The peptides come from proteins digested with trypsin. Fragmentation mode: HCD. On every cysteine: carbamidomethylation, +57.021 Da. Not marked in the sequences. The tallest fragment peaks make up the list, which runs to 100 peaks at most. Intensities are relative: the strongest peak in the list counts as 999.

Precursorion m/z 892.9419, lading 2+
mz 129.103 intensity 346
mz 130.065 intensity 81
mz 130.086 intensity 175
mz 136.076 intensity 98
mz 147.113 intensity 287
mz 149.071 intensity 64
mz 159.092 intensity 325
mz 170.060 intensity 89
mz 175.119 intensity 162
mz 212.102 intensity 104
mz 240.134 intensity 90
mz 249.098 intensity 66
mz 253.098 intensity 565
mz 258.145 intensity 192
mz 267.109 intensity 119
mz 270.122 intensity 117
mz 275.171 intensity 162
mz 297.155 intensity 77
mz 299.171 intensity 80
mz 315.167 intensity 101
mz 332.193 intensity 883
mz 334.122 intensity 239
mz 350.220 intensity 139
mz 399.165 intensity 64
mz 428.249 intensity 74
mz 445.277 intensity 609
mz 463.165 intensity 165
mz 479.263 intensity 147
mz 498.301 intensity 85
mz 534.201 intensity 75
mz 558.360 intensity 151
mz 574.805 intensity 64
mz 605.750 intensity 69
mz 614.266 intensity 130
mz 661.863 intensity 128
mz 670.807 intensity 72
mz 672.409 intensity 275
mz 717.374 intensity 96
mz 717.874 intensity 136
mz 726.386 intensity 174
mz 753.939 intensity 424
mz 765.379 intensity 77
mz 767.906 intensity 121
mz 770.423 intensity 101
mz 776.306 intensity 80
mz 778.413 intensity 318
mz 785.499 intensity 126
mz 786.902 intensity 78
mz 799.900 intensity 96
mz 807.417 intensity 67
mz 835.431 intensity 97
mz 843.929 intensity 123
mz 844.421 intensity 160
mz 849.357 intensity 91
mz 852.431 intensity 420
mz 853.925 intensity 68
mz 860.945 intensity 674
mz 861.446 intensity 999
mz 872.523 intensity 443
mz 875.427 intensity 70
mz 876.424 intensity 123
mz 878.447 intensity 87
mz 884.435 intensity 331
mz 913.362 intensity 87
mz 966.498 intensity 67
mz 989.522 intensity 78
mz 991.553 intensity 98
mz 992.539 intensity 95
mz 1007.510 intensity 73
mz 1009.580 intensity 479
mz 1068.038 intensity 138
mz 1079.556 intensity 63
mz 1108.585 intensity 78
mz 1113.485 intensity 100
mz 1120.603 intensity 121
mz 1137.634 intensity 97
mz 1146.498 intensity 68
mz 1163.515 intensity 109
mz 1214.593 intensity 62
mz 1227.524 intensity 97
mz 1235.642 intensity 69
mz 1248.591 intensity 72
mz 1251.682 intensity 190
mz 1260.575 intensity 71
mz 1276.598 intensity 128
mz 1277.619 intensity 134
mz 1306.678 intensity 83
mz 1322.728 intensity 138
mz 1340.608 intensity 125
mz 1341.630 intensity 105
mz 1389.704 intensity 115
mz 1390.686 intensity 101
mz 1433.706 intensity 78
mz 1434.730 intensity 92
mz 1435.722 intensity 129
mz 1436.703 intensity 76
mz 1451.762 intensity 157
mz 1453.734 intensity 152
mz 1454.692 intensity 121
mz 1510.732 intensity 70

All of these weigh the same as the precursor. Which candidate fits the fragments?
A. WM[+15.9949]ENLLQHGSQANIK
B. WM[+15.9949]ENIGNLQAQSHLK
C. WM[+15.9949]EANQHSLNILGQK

Option C.

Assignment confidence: 0.99
Marked peaks:
  129.103 y1-H2O
  130.086 y1-NH3
  147.113 y1
  159.092 immonium W
  258.145 y2-NH3
  270.122 b2-CH4SO
  275.171 y2
  299.171 internal-LGQ
  315.167 y3-NH3
  332.193 y3
  334.122 b2
  399.165 b3-CH4SO
  428.249 y4-NH3
  445.277 y4
  463.165 b3
  534.201 b4
  558.360 y5
  605.750 b10-NH3^2
  614.266 b10^2
  661.863 y12^2
  670.807 b11^2
  672.409 y6
  717.374 y13-H2O^2
  717.874 y13-NH3^2
  726.386 y13^2
  767.906 y14-CH4SO^2
  776.306 b6
  799.900 y14^2
  860.945 prec-CH4SO^2
  861.446 prec-CH4SO^2 iso1
  872.523 y8
  884.435 prec-NH3^2
  913.362 b7
  1009.580 y9
  1113.485 b9
  1120.603 y10-NH3
  1137.634 y10
  1227.524 b10
  1251.682 y11
  1322.728 y12
  1340.608 b11
  1434.730 y13-NH3
  1435.722 y13-NH3 iso1
  1451.762 y13